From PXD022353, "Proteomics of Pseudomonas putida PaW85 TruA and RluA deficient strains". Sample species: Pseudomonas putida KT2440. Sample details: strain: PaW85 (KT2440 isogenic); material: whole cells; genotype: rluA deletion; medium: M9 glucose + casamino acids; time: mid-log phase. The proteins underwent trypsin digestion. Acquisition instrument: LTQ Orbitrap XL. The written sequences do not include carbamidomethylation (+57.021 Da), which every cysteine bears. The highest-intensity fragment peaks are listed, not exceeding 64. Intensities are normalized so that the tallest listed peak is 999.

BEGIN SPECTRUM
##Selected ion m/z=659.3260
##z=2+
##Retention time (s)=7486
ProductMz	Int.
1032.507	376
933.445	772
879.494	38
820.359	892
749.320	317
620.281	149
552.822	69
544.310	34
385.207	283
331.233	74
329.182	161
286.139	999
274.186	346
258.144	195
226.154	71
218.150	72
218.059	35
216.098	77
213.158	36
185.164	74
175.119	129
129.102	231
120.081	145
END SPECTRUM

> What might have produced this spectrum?
DGIVLAEACDVR 0.99

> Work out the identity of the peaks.
175.119: y1, 274.186: y2, 620.281: y5, 749.320: y6, 820.359: y7, 933.445: y8, 1032.507: y9, 286.139: b3, 385.207: b4, 258.144: a3, 185.164: int IV-28, 213.158: int IV

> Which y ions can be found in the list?
y1, y2, y5, y6, y7, y8 and y9.

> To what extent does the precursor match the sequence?
Theory gives m/z 659.3270; the error is then -1.5 ppm.